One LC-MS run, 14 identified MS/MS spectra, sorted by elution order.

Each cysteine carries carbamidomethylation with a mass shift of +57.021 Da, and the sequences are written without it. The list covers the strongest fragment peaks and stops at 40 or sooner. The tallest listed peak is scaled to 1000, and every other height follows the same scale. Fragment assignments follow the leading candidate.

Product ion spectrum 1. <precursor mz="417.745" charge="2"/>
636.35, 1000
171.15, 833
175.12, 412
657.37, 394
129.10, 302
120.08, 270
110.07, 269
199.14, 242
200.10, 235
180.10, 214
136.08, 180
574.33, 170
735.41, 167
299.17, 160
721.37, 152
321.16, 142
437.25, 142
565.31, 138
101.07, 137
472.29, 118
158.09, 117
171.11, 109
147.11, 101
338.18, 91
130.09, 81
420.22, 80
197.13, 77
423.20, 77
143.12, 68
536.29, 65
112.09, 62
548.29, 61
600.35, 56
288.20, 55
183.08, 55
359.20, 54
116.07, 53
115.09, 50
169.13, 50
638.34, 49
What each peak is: 175.12 [y(1)]; 338.18 [y(2)]; 437.25 [y(3)]; 565.31 [y(4)]; 636.35 [y(5)]; 735.41 [y(6)]; 199.14 [b(2)]; 158.09 [y(1)-NH3]; 321.16 [y(2)-NH3]; 420.22 [y(3)-NH3]; 548.29 [y(4)-NH3]; 171.15 [a(2)]; 143.12 [int(VA-CO)]; 171.11 [int(VA)]; 200.10 [int(AQ)]; 299.17 [int(VAQ)]; 101.07 [Q immonium]; 112.09 [R-NH3 immonium]; 136.08 [Y immonium]
Ranking:
  VVAQVYR (0.99)
Share of listed intensity explained: 62%; Backbone bonds with an ion: 6 of 6; Protein's organism: Bordetella bronchiseptica; Measured neutral mass: 833.475 Da; Order not fixed by the main ion series: none

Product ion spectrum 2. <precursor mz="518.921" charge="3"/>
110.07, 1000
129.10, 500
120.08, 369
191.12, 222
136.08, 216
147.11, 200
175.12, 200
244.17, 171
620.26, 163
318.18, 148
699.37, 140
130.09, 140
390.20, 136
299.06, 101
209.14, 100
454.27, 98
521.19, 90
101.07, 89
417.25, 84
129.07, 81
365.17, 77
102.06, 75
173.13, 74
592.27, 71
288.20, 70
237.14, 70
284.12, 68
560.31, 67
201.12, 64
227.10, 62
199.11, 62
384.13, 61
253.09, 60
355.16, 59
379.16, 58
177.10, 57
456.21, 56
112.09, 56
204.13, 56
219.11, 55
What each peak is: 147.11 [y(1)]; 244.17 [y(2)]; 699.37 [y(7)]; 253.09 [b(2)]; 384.13 [b(3)]; 521.19 [b(4)]; 620.26 [b(5)]; 379.16 [b(6)²⁺]; 129.10 [y(1)-H2O]; 130.09 [y(1)-NH3]; 592.27 [a(5)]; 284.12 [int(PEG)]; 355.16 [int(PEGA)]; 456.21 [int(PEGAT)]; 102.06 [E immonium]; 110.07 [H immonium]
Ranking:
  HDMHVHVPEGATPK (0.99)
Share of listed intensity explained: 53%; Backbone bonds with an ion: 8 of 13; Protein's organism: Bordetella bronchiseptica; Measured neutral mass: 1553.741 Da; Order not fixed by the main ion series: H1-D2, P8-T12

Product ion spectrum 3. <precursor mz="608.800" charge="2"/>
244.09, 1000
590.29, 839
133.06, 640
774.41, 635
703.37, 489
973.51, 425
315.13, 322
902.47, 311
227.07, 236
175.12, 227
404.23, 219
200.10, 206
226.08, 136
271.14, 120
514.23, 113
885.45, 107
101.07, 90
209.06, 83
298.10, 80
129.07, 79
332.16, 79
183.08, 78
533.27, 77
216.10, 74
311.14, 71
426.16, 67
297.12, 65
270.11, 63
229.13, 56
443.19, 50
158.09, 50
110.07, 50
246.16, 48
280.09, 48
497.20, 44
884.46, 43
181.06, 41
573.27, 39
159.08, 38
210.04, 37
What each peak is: 175.12 [y(1)]; 246.16 [y(2)]; 404.23 [y(4)]; 533.27 [y(5)]; 590.29 [y(6)]; 703.37 [y(7)]; 774.41 [y(8)]; 902.47 [y(9)]; 973.51 [y(10)]; 244.09 [b(2)]; 315.13 [b(3)]; 443.19 [b(4)]; 514.23 [b(5)]; 158.09 [y(1)-NH3]; 229.13 [y(2)-NH3]; 573.27 [y(6)-NH3]; 884.46 [y(9)-H2O]; 885.45 [y(9)-NH3]; 226.08 [b(2)-H2O]; 227.07 [b(2)-NH3]; 297.12 [b(3)-H2O]; 298.10 [b(3)-NH3]; 426.16 [b(4)-NH3]; 497.20 [b(5)-NH3]; 216.10 [a(2)]; 159.08 [int(SA)]; 200.10 [int(QA)]; 271.14 [int(AQA)]; 101.07 [Q immonium]
Ranking:
  DQAQAIGESAAR (0.99)
Share of listed intensity explained: 83%; Backbone bonds with an ion: 9 of 11; Protein's organism: Bordetella bronchiseptica; Measured neutral mass: 1215.585 Da; Order not fixed by the main ion series: D1-Q2, S9-A10

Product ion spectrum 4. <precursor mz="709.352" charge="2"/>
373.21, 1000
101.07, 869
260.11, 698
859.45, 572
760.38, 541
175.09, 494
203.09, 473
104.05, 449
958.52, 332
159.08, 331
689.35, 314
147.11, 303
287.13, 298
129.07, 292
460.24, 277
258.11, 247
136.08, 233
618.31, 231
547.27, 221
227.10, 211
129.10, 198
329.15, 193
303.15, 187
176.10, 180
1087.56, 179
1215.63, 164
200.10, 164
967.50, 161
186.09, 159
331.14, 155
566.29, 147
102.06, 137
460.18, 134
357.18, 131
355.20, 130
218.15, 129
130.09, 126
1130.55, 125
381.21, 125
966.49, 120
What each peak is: 147.11 [y(1)]; 373.21 [y(3)]; 460.24 [y(4)]; 547.27 [y(5)]; 618.31 [y(6)]; 689.35 [y(7)]; 760.38 [y(8)]; 859.45 [y(9)]; 958.52 [y(10)]; 1087.56 [y(11)]; 1215.63 [y(13)]; 203.09 [b(2)]; 260.11 [b(3)]; 331.14 [b(4)]; 460.18 [b(5)]; 129.10 [y(1)-H2O]; 130.09 [y(1)-NH3]; 355.20 [y(3)-H2O]; 175.09 [a(2)]; 303.15 [a(4)]; 101.07 [int(AG-CO)]; 129.07 [int(AG)]; 200.10 [int(AGA)]; 227.10 [int(PE)]; 258.11 [int(GAE)]; 329.15 [int(AGAE)]; 357.18 [int(GAEV)]; 102.06 [E immonium]; 104.05 [M immonium]
Ranking:
  MAGAEVVAAASSPEK (0.99)
Share of listed intensity explained: 82%; Backbone bonds with an ion: 12 of 14; Protein's organism: Bordetella bronchiseptica; Measured neutral mass: 1416.689 Da; Order not fixed by the main ion series: M1-A2, P13-E14
Likely co-fragmented peptide: TGQYGETIANYAK (2+, m/z 708.34): 159.08 [b(2)]; 218.15 [y(2)]; 287.13 [b(3)]; 381.21 [y(3)]; 566.29 [y(5)]; 966.49 [y(9)]

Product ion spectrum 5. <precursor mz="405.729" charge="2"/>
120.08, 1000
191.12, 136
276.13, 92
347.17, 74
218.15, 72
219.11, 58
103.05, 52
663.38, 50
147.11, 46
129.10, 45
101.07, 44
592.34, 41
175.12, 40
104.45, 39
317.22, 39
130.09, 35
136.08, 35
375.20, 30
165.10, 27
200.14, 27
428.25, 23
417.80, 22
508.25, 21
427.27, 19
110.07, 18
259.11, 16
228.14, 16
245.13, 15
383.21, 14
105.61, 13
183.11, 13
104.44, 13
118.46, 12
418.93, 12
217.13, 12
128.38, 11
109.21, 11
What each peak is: 147.11 [y(1)]; 218.15 [y(2)]; 317.22 [y(3)]; 592.34 [y(5)]; 663.38 [y(6)]; 219.11 [b(2)]; 129.10 [y(1)-H2O]; 130.09 [y(1)-NH3]; 200.14 [y(2)-H2O]; 427.27 [y(4)-H2O]; 428.25 [y(4)-NH3]; 191.12 [a(2)]; 228.14 [int(QV)]; 276.13 [int(FQ)]; 347.17 [int(AFQ)]; 375.20 [int(FQV)]; 101.07 [Q immonium]; 120.08 [F immonium]
Ranking:
  FAFQVAK (0.99)
Share of listed intensity explained: 82%; Backbone bonds with an ion: 5 of 6; Protein's organism: Bordetella bronchiseptica; Measured neutral mass: 809.443 Da; Order not fixed by the main ion series: F3-Q4

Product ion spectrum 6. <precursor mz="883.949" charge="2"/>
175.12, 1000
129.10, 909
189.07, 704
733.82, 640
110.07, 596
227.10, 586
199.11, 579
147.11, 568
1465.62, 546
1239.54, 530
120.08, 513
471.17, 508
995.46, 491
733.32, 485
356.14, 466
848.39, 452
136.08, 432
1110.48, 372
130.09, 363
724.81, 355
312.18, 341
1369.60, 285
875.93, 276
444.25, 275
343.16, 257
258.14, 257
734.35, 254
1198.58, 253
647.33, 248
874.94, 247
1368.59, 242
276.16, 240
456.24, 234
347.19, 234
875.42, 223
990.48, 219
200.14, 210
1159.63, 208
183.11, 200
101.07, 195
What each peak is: 147.11 [y(1)]; 276.16 [y(2)]; 347.19 [y(3)]; 990.48 [y(9)]; 1198.58 [y(11)]; 343.16 [b(3)]; 456.24 [b(4)]; 129.10 [y(1)-H2O]; 130.09 [y(1)-NH3]; 258.14 [y(2)-H2O]; 647.33 [y(12)-H2O²⁺]; 101.07 [a(1)]; 200.14 [a(2)]; 874.94 [precursor-H2O²⁺]; 110.07 [H immonium]
Ranking:
  QVDLIHANEALSEAEK (0.90)
Share of listed intensity explained: 31%; Backbone bonds with an ion: 7 of 15; Protein's organism: Bordetella bronchiseptica; Measured neutral mass: 1765.883 Da; Order not fixed by the main ion series: Q1-D3, H6-A7, N8-E13

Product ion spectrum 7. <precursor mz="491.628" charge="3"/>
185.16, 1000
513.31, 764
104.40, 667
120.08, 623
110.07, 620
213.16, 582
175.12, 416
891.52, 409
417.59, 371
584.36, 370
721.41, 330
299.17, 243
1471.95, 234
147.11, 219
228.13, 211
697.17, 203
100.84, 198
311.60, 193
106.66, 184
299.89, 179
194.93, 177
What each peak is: 175.12 [y(1)]; 513.31 [y(5)]; 721.41 [y(7)]; 891.52 [y(9)]; 213.16 [b(2)]; 185.16 [a(2)]; 228.13 [int(IN)]; 299.17 [int(INA)]; 110.07 [H immonium]
Ranking:
  VLINAAGLHAPGLAR (0.90)
Share of listed intensity explained: 56%; Backbone bonds with an ion: 5 of 14; Protein's organism: Bordetella bronchiseptica; Measured neutral mass: 1471.862 Da; Order not fixed by the main ion series: V1-L2, I3-A6, G7-L8, H9-A10, P11-A14

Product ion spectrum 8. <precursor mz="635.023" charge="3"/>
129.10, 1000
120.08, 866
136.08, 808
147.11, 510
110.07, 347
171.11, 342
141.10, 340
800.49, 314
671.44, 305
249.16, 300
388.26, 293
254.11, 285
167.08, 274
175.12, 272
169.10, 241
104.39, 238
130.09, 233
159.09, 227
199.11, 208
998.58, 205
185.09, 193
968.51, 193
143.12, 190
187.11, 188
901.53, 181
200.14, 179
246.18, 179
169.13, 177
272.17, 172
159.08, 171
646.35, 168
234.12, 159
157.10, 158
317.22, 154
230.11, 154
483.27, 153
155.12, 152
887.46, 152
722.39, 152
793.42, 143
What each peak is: 147.11 [y(1)]; 246.18 [y(2)]; 317.22 [y(3)]; 388.26 [y(4)]; 671.44 [y(7)]; 800.49 [y(8)]; 901.53 [y(9)]; 998.58 [y(10)]; 129.10 [y(1)-H2O]; 130.09 [y(1)-NH3]; 887.46 [b(9)-H2O]; 230.11 [int(SAA)]; 136.08 [Y immonium]
Ranking:
  KLYSAAPSSPTEGLIAAVK (0.90)
Share of listed intensity explained: 41%; Backbone bonds with an ion: 8 of 18; Protein's organism: Bordetella bronchiseptica; Measured neutral mass: 1902.047 Da; Order not fixed by the main ion series: K1-S9, G13-I15

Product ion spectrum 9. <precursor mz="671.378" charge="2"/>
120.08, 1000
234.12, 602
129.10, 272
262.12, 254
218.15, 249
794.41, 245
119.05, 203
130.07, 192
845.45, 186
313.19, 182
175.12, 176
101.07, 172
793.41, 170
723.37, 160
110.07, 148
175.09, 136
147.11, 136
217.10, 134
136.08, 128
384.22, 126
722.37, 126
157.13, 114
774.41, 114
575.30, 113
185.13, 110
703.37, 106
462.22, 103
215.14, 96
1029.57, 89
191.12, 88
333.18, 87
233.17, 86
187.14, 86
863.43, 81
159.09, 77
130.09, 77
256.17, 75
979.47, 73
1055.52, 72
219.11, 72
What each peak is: 175.12 [y(1)]; 703.37 [y(7)]; 774.41 [y(8)]; 845.45 [y(9)]; 1029.57 [y(11)]; 185.13 [b(2)]; 313.19 [b(3)]; 384.22 [b(4)]; 157.13 [a(2)]; 101.07 [Q immonium]
Ranking:
  ALQAIAAAAGDTLR (0.99)
Share of listed intensity explained: 21%; Backbone bonds with an ion: 7 of 13; Protein's organism: Bordetella bronchiseptica; Measured neutral mass: 1340.741 Da; Order not fixed by the main ion series: A1-L2, A8-L13

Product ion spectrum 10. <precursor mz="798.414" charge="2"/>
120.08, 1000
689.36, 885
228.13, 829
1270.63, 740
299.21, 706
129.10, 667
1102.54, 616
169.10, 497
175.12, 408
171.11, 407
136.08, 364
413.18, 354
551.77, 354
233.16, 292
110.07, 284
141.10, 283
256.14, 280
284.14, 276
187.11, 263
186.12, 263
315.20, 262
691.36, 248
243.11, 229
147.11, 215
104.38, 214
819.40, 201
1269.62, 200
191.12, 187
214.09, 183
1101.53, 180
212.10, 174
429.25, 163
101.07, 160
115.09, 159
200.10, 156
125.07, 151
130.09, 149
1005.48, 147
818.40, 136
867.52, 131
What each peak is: 175.12 [y(1)]; 689.36 [y(7)]; 818.40 [y(8)]; 1101.53 [y(10)]; 1269.62 [y(12)]; 171.11 [b(2)]; 228.13 [b(3)]; 212.10 [int(PGG)]; 413.18 [int(PWE)]
Ranking:
  IGGVPAPWEPGGTTTR (0.90)
Share of listed intensity explained: 27%; Backbone bonds with an ion: 7 of 15; Protein's organism: Bordetella bronchiseptica; Measured neutral mass: 1594.813 Da; Order not fixed by the main ion series: I1-G2, P5-A6, P7-W8, P10-T15

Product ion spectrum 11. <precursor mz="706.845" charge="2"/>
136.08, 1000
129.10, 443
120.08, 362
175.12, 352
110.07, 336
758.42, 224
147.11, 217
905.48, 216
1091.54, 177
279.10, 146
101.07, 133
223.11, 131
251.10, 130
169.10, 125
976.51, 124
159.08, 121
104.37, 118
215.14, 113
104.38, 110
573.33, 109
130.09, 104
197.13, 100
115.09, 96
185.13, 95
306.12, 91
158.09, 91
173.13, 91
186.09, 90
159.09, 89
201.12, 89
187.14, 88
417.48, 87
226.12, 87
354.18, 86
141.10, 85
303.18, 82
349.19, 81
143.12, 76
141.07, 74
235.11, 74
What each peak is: 175.12 [y(1)]; 303.18 [y(2)]; 758.42 [y(6)]; 905.48 [y(7)]; 976.51 [y(8)]; 1091.54 [y(9)]; 159.08 [b(2)]; 158.09 [y(1)-NH3]; 141.07 [b(2)-H2O]; 223.11 [int(SY-CO)]; 251.10 [int(SY)]; 279.10 [int(YD)]; 101.07 [Q immonium]; 120.08 [F immonium]; 136.08 [Y immonium]
Ranking:
  ASYDAFNELVQR (0.99)
Share of listed intensity explained: 52%; Backbone bonds with an ion: 7 of 11; Protein's organism: Bordetella bronchiseptica; Measured neutral mass: 1411.675 Da; Order not fixed by the main ion series: A1-S2, N7-V10

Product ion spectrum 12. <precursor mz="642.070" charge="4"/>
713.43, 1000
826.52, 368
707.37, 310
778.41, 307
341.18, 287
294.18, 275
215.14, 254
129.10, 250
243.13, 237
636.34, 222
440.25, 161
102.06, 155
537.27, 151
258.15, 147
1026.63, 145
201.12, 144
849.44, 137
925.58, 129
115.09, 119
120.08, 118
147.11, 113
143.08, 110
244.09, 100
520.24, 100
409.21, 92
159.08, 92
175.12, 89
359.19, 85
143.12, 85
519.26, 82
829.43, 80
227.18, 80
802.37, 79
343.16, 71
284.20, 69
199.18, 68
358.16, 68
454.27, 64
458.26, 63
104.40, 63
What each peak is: 147.11 [y(1)]; 294.18 [y(2)]; 409.21 [y(3)]; 537.27 [y(4)]; 636.34 [y(5)]; 707.37 [y(6)]; 778.41 [y(7)]; 849.44 [y(8)]; 243.13 [b(2)]; 358.16 [b(3)]; 829.43 [b(7)]; 802.37 [b(14)²⁺]; 129.10 [y(1)-H2O]; 519.26 [y(4)-H2O]; 520.24 [y(4)-NH3]; 215.14 [a(2)]; 343.16 [int(VQD)]; 102.06 [E immonium]; 120.08 [F immonium]
Ranking:
  IEDTKELSKDDEAELAAAVQDFK (0.99)
Share of listed intensity explained: 47%; Backbone bonds with an ion: 12 of 22; Protein's organism: Bordetella bronchiseptica; Measured neutral mass: 2564.251 Da; Order not fixed by the main ion series: I1-E2, T4-L7, S8-E14
Likely co-fragmented peptide: TGVTVLPGSLLAR (2+, m/z 642.39): 159.08 [b(2)]; 175.12 [y(1)]; 258.15 [b(3)]; 359.19 [b(4)]; 458.26 [b(5)]; 713.43 [y(7)]; 826.52 [y(8)]; 925.58 [y(9)]; 1026.63 [y(10)]

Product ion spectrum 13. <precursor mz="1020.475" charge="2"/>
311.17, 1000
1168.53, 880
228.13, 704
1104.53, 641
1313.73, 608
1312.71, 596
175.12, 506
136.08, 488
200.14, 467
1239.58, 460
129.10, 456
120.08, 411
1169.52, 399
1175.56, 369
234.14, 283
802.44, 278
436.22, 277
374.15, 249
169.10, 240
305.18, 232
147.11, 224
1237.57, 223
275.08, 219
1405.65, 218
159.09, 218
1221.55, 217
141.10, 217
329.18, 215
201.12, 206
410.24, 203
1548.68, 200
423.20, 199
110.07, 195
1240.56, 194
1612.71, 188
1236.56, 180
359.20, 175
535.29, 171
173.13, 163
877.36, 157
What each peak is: 175.12 [y(1)]; 423.20 [y(3)]; 1168.53 [y(10)]; 1239.58 [y(11)]; 1612.71 [y(14)]; 228.13 [b(2)]; 329.18 [b(3)]; 359.20 [y(3)-CH4SO]; 1104.53 [y(10)-CH4SO]; 1221.55 [y(11)-H2O]; 311.17 [b(3)-H2O]; 410.24 [b(4)-H2O]; 200.14 [a(2)]; 141.10 [int(AP-CO)]; 169.10 [int(AP)]; 173.13 [int(TV-CO)]; 201.12 [int(TV)]; 275.08 [int(NC)]; 374.15 [int(VNC)]; 120.08 [F immonium]
Ranking:
  NITVNCVAPGFIDTDM(ox)TR (0.90)
Share of listed intensity explained: 56%; Backbone bonds with an ion: 7 of 17; Protein's organism: Bordetella bronchiseptica; Measured neutral mass: 2038.935 Da; Order not fixed by the main ion series: N1-I2, N5-V7, P9-D15, M16-T17

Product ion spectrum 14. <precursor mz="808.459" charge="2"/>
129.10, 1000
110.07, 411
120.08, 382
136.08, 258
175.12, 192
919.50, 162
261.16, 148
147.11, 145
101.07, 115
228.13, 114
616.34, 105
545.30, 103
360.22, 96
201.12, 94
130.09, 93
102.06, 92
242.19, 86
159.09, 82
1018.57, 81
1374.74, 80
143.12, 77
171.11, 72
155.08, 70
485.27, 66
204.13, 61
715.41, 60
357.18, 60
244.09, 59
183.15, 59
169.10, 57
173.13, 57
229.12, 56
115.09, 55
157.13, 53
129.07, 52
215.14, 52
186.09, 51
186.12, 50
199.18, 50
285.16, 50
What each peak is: 147.11 [y(1)]; 204.13 [y(2)]; 261.16 [y(3)]; 360.22 [y(4)]; 545.30 [y(6)]; 616.34 [y(7)]; 715.41 [y(8)]; 919.50 [y(10)]; 1018.57 [y(11)]; 1374.74 [y(15)]; 242.19 [b(2)]; 485.27 [b(5)]; 129.10 [y(1)-H2O]; 130.09 [y(1)-NH3]; 186.12 [y(2)-H2O]; 228.13 [int(VAG)]; 244.09 [int(AGD)]; 285.16 [int(GQV)]; 357.18 [int(AGDL)]; 101.07 [Q immonium]; 120.08 [F immonium]
Ranking:
  IKAGDLVGFVAGQVGGK (0.99)
Share of listed intensity explained: 62%; Backbone bonds with an ion: 11 of 16; Protein's organism: Bordetella bronchiseptica; Measured neutral mass: 1614.903 Da; Order not fixed by the main ion series: I1-K2, A3-D5, G8-F9, G12-Q13

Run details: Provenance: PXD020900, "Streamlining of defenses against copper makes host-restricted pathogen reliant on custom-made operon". The origin of the sample is Bordetella bronchiseptica. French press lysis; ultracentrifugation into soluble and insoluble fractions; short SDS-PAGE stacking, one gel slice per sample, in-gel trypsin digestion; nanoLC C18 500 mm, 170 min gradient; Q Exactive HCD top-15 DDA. The sample: material: cells; medium: Stainer-Scholte medium. The sample was digested using trypsin. Which instrument? Q Exactive.